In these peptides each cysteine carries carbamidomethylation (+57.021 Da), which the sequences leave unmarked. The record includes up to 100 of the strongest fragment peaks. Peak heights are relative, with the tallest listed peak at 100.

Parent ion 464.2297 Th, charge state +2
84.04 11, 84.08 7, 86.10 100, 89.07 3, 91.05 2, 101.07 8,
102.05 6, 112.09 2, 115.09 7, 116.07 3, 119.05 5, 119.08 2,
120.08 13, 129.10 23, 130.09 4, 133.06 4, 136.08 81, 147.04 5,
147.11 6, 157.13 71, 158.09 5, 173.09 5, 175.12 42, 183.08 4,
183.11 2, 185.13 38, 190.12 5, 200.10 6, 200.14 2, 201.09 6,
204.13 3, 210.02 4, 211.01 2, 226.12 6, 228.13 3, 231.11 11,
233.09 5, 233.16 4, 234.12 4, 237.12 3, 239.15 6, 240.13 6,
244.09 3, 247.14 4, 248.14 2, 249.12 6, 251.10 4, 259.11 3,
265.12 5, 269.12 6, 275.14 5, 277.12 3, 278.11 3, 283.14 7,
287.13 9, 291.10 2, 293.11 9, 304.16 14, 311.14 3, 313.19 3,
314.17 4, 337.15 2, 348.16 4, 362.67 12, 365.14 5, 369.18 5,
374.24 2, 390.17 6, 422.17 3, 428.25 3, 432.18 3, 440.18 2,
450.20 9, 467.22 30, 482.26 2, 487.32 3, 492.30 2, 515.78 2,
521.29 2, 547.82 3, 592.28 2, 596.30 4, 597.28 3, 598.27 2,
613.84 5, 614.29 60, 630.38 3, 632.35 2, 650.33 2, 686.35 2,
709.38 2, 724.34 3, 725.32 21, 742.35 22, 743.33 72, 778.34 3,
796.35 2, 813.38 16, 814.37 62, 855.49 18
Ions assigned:
y1 +R	175.12
y2 +E	304.16
y3 +Y	467.22
y4 +F	614.29
y5 +Q[+0.9840]	743.33
y6 +A	814.37
b2 +LA	185.13
b3 +Q[+0.9840]	314.17
y1-NH3	158.09
y2-NH3	287.13
y3-NH3	450.20
y5-H2O	725.32
a2	157.13
internal AQ[+0.9840]-CO	173.09
internal AQ[+0.9840]	201.09
internal Q[+0.9840]F-CO	249.12
internal YE-CO	265.12
internal Q[+0.9840]F	277.12
internal FY-CO	283.14
internal YE	293.11
internal FY	311.14
internal AQ[+0.9840]F	348.16
internal Q[+0.9840]FY	440.18
Imm-E-H2O	84.04
Imm-L/I	86.10
Imm-E	102.05
Imm-R-NH3	112.09
Imm-F	120.08
Imm-Y	136.08
Peptide call: LAQ[+0.9840]FYER - 0.99
Mass error: -5.3 ppm
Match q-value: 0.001
Taxon: Methanococcus maripaludis

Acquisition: Sample organism: Methanococcus maripaludis. The study identifies proteins that interact with the nickel metallochaperones HypA and HypB in the methanogen Methanococcus maripaludis. Strep-tagged HypA or HypB was overexpressed in M. maripaludis and affinity purified, and co-purifying proteins were identified by LC-MS/MS. Sample conditions: material: Strep-Tactin affinity-purified protein complexes. Digestion of the proteins employed trypsin. The experiment used Orbitrap Fusion Lumos as its mass spectrometer.